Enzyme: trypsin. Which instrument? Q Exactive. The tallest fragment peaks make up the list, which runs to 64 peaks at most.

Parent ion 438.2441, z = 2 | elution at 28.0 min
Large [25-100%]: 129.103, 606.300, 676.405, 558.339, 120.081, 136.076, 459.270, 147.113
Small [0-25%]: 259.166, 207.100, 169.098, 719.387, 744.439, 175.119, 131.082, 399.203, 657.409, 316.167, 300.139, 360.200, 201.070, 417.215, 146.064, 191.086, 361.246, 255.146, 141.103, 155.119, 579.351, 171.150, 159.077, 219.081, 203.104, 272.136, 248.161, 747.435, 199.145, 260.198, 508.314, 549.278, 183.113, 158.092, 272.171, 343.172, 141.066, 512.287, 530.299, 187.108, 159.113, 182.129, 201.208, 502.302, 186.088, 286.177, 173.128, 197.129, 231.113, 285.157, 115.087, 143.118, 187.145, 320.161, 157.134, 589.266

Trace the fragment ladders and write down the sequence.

For the precursor at m/z 438.2441 in charge state 2+, the neutral mass is 874.474 Da.

Starting from water plus a proton (19.018), the y series reads from the C-terminus:
y1 175.119: +156.101 = R
y3 360.200: +185.081 = a gap, perhaps A + N, or G + Q
y4 459.270: +99.070 = V
y5 558.339: +99.069 = V
y6 657.409: +99.070 = V
y7 744.439: +87.030 = S
Between the last y ion and the whole peptide (MH+): 131.04 = M

b series read N-terminus first; origin at a proton (1.007):
b2 219.081: +218.074 = a gap, perhaps A + M(+15.99), or M + S
b4 417.215: +198.134 = a mass that would fit V + V

Combined: MSVVV[gap 185.081]R. These steps give only the mass of each gap.

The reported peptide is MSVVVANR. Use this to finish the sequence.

185.081 = AN (calculated 185.080)
Peptide mass: 874.469 Da (calculated).

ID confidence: very strong
Peak annotations: 558.34 (y5); 459.27 (y4); 744.44 (y7); 175.12 (y1); 399.20 (b4-H2O); 657.41 (y6); 300.14 (b3-H2O); 360.20 (y3); 201.07 (b2-H2O); 417.22 (b4); 191.09 (a2); 219.08 (b2); 272.14 (y2-NH3); 158.09 (y1-NH3); 343.17 (y3-NH3); 286.18 (SVV internal); 285.16 (VAN internal)
Likely also present: KAPAFTLK/2 at m/z 438.27, with 147.11 (y1); 260.20 (y2); 361.25 (y3); 508.31 (y4); 579.35 (y5); 676.41 (y6)